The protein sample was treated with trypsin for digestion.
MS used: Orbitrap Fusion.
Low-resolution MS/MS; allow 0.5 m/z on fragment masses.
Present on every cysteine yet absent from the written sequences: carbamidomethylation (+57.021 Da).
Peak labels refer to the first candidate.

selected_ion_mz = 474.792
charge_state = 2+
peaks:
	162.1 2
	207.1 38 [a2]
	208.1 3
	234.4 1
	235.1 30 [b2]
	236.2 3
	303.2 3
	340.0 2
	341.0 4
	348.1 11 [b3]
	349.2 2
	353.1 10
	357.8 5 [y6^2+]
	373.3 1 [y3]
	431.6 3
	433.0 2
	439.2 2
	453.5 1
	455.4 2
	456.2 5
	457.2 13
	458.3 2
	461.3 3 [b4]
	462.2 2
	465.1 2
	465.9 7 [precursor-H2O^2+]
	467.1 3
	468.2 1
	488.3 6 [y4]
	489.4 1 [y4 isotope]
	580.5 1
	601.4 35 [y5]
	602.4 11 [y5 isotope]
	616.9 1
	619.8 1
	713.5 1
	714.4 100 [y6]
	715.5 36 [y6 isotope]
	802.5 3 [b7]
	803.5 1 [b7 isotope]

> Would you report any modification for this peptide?
Modifications to report: none.

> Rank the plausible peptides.
SFIIDLIK (99%)

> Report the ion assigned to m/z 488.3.
m/z 488.3 is labelled y4, which refers to the last 4 residues (DLIK), charge 1+.

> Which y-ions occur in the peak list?
y3, y4, y5 and y6.

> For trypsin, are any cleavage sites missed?
No, none.

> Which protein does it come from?
Cytochrome P450 (KP509_30G051500, A0A8T2R436), residues 136 to 143; the same sequence is also encoded elsewhere (other genes: 1).